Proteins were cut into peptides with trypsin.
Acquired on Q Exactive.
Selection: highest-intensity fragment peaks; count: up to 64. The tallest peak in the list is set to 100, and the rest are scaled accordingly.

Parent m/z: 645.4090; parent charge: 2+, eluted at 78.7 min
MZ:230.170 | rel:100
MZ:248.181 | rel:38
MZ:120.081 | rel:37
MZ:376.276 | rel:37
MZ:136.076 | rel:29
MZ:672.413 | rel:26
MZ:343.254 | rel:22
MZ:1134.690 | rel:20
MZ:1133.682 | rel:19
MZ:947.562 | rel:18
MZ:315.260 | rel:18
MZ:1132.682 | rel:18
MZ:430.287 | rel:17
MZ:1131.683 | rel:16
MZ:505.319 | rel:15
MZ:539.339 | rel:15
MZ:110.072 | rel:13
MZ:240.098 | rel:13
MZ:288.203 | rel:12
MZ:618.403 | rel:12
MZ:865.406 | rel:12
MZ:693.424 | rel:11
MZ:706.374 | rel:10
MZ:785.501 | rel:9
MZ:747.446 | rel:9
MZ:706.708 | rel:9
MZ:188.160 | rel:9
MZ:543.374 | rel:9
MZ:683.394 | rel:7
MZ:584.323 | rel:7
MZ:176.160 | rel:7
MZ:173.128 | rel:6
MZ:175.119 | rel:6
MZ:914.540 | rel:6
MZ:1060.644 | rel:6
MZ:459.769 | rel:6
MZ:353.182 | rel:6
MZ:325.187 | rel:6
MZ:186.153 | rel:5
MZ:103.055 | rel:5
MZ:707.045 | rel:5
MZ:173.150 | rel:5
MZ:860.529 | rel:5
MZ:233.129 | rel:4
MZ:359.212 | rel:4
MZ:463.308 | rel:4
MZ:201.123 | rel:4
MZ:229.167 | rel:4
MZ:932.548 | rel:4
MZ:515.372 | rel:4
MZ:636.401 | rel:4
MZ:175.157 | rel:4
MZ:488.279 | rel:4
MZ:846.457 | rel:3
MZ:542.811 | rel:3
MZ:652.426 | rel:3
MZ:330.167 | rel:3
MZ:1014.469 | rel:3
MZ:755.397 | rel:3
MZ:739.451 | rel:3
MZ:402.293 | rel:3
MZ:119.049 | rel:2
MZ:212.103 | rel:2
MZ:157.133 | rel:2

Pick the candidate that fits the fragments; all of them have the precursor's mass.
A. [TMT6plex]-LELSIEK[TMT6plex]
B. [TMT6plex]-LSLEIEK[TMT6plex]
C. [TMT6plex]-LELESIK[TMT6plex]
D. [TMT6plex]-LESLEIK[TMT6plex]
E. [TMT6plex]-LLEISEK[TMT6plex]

Answer B: [TMT6plex]-LSLEIEK[TMT6plex].

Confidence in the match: 99%
Fragment ions: intact tag at 230.170, a1 at 315.260, internal SLE at 330.167, b1 at 343.254, y1 at 376.276, a2 at 402.293, b2 at 430.287, y2 at 505.319, a3 at 515.372, b3 at 543.374, y3 at 618.403, parent-H2O²⁺ at 636.401, b4 at 672.413, y4 at 747.446, b5 at 785.501, y5 at 860.529, b6 at 914.540, y6 at 947.562